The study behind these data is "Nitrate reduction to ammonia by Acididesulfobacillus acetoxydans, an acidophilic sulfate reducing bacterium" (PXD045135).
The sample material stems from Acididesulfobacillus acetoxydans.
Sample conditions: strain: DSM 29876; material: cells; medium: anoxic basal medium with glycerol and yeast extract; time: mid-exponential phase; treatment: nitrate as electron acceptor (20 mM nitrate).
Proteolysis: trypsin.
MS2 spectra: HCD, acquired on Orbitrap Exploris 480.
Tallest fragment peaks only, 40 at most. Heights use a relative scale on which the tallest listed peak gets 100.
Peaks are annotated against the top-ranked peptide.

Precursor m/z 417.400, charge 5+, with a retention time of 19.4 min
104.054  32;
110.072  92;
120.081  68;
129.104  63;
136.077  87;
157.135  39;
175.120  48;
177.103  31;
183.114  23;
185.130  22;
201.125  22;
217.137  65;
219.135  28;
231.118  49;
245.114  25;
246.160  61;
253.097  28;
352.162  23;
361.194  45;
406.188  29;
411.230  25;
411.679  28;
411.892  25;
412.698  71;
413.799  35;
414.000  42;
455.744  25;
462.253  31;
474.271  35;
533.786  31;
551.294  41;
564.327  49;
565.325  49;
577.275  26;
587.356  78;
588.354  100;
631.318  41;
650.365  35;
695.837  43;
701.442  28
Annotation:
M immonium	104.05
H immonium	110.07
F immonium	120.08
y1	175.12
b4^2+	245.11
b2	253.10
b3	352.16
y2	361.19
b7^2+	411.68
prec-H2O^5+	413.80
prec-NH3^5+	414.00
y3	462.25
y4	577.28
y10^2+	631.32
y11^2+	695.84
Peptide matches:
#1 HDVHGFEMDRPGKDTWR (0.99)
Modifications: none
Elemental formula: C90H131N29O27S
Intensity explained: 35%
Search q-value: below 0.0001
Source protein: Molybdopterin-guanine dinucleotide biosynthesis protein MobB (DEACI_0232, A0A8S0X706)
Position in protein: 50-66
Precursor neutral mass: 2081.964 Da
Residues the ladder does not order: H1-D2, G5-F6, M8-K13